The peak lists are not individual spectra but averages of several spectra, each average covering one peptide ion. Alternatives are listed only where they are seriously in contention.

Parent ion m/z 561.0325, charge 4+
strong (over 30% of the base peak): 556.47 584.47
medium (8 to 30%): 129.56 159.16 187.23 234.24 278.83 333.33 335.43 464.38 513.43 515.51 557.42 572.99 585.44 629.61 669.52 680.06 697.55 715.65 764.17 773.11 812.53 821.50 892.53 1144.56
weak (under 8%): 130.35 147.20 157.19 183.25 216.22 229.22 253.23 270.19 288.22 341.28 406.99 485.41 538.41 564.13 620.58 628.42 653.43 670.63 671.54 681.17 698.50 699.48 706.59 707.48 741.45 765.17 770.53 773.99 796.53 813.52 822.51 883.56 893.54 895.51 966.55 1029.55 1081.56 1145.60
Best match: AIRDGAIDATIDHANGWMVSK 0.99
Mods: none; Monoisotopic mass: 2240.1008 Da; Share of listed intensity explained: 69%; Residues the ladder does not order: A1-R3, D4-G5, N15-G16
Peaks accounted for: y1 (147.20); a2 (157.19); Imm-W (159.16); y2-H2O (216.22); y2 (234.24); y3 (333.33); b3 (341.28); b8 2+ (406.99); y4 (464.38); a5 (485.41); b5 (513.43); y9 2+ (515.51); y10 2+ (572.99); b6 (584.47); b6 isotope (585.44); y11 2+ (629.61); a7 (669.52); y12 2+ (680.06); b7 (697.55); b7 isotope (698.50); y13 2+ (715.65); y14-H2O 2+ (764.17); y14 2+ (773.11); b16 2+ (796.53); b8 (812.53); b8 isotope (813.52); y7 (821.50); y7 isotope (822.51); b9 (883.56); y8 (892.53); b10-H2O (966.55); y9 (1029.55); y10 (1144.56); y10 isotope (1145.60)

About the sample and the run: The specimen is from Zea mays. The method of fragmentation was HCD. The fragment scans are low resolution (about ±0.5 m/z).